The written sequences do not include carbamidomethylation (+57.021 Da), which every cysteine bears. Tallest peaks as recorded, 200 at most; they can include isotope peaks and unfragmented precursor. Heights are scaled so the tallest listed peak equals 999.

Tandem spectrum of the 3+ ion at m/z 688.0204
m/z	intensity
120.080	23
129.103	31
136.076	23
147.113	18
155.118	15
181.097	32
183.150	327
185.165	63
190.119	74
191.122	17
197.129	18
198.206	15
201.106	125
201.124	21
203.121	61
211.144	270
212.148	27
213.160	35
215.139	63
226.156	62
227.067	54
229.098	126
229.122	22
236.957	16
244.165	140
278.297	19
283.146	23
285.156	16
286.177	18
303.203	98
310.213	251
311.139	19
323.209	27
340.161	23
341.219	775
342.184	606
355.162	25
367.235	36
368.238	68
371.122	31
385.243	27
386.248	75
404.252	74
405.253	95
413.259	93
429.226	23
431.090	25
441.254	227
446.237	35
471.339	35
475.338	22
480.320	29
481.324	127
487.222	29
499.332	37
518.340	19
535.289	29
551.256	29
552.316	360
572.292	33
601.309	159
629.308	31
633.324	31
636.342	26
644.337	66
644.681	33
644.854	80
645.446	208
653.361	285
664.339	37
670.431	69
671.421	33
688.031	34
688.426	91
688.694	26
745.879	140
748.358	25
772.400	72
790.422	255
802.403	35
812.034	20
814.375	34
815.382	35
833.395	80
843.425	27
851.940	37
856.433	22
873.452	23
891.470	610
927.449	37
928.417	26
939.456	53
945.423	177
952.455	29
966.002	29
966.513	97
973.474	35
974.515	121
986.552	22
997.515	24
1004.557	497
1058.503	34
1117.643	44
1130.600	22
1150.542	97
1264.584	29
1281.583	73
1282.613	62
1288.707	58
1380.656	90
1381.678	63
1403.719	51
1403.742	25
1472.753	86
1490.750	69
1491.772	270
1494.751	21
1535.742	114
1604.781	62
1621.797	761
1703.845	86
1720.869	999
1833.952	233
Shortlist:
#1 MPIVMSDGNIITHTPNPPK (secure, 99%)
Elemental formula: C90H148N24O27S2 | Theoretical neutral mass: 2061.0387 Da | Explained intensity: 70% | Bonds covered: 16 of 18 | Observed mass: 2061.039 Da | Order taken from the database: G8-N9, P15-N16
What each peak is:
y1: 147.113
y2: 244.165
y3: 341.219
y5: 552.316
y6: 653.361
y7: 790.422
y8: 891.470
y8 2+: 446.237
y9: 1004.557
y10: 1117.643
y12: 1288.707
y12 2+: 644.854
y13: 1403.719
y14: 1490.750
y14 2+: 745.879
y15: 1621.797
y16: 1720.869
y17: 1833.952
y18 2+: 966.002
y18 3+: 644.337
b2: 229.098
b3: 342.184
b4: 441.254
b5: 572.292
b9: 945.423
b10: 1058.503
y1-H2O: 129.103
y2-H2O: 226.156
y3-H2O: 323.209
y5-NH3: 535.289
y6-NH3: 636.342
y7-H2O: 772.400
y8-H2O: 873.452
y9-H2O: 986.552
y14-H2O: 1472.753
y15-NH3: 1604.781
y15-H2O 2+: 802.403
y16-H2O 2+: 851.940
b16-H2O: 1703.845
a2: 201.106
a4: 413.259
internal PI-CO: 183.150
internal IV-CO: 185.165
internal IT-H2O: 197.129
internal PI: 211.144
internal IV: 213.160
internal IT: 215.139
internal GNI: 285.156
internal PIV: 310.213
internal THT: 340.161
internal PI isotope: 212.148

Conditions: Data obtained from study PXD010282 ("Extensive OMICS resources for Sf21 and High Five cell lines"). The study covers Spodoptera frugiperda and Trichoplusia ni. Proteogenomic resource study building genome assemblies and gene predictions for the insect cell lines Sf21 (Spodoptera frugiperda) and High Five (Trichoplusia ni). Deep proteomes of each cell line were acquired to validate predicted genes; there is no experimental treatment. Sample conditions: strain: High Five; material: cells; extract: tryptic peptides, high pH reversed-phase prefractionated; method: MaxQuant Andromeda peak list, HCD FTMS. Enzyme used for proteolysis: trypsin. The peak lists were processed by MaxQuant, which moves fragments of known charge to their 1+ m/z.